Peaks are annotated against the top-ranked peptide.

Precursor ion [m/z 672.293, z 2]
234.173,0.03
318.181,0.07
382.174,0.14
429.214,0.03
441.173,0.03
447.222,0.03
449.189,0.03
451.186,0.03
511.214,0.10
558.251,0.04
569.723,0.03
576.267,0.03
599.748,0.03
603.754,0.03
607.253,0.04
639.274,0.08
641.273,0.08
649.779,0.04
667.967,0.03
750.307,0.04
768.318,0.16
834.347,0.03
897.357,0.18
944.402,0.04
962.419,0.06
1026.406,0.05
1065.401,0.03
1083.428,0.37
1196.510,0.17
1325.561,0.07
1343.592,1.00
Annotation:
382.17 → y3
511.21 → y4
639.27 → y5
768.32 → y6
897.36 → y7
449.19 → y7 2+
1026.41 → y8
1083.43 → y9
1196.51 → y10
318.18 → b3
447.22 → b4
576.27 → b5
962.42 → b8
750.31 → y6-H2O
1065.40 → y9-H2O
429.21 → b4-H2O
558.25 → b5-H2O
944.40 → b8-H2O
Peptide candidates:
1. FLGEEEQEPEH 0.99
Bonds covered: 8 of 10
From protein: Virion protein (A0A6M4B745)
Termini: one end was not made by the enzyme
Order taken from the database: P9-H11

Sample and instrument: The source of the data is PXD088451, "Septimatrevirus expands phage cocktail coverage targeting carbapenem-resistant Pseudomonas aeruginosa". Proteolytic enzyme: trypsin. Spectra were acquired on timsTOF HT.